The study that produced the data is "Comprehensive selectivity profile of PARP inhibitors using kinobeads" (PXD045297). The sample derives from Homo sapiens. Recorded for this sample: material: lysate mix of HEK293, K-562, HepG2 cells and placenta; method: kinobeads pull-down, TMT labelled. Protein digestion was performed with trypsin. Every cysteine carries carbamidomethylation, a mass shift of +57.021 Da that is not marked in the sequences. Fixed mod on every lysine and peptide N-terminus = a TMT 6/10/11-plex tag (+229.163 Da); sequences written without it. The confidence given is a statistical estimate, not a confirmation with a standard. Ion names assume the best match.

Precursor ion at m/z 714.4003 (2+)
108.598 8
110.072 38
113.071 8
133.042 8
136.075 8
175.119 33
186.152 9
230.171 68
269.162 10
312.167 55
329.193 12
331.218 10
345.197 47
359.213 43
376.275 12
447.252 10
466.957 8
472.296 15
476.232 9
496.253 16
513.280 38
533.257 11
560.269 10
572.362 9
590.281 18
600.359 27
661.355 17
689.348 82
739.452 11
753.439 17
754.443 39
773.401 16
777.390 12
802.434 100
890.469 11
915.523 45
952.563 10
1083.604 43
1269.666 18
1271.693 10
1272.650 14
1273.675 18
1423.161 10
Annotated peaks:
- 175.12: y1 +R
- 329.19: y3 +PG
- 513.28: y5 +PS
- 739.45: y7 +LI
- 952.56: y10 +GGV
- 1083.60: y11 +M
- 345.20: b1 +D
- 476.23: b2 +M
- 533.26: b3 +G
- 590.28: b4 +G
- 689.35: b5 +V
- 802.43: b6 +L
- 915.52: b7 +I
- 312.17: y3-17
- 496.25: y5-17
- 661.36: a5
- 230.17: intact tag
What it could be:
1. DMGGVLIPSPGR: 99%
Modified residues: only the fixed ones
Elemental formula: C59[13C]4H107N16[15N]O18S
Precursor error: +3.9 ppm
Explained intensity: 61%
Backbone bonds with an ion: 9 of 11
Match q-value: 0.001
Observed mass: 1426.786 Da
Order not fixed by the main ion series: P8-S9, P10-G11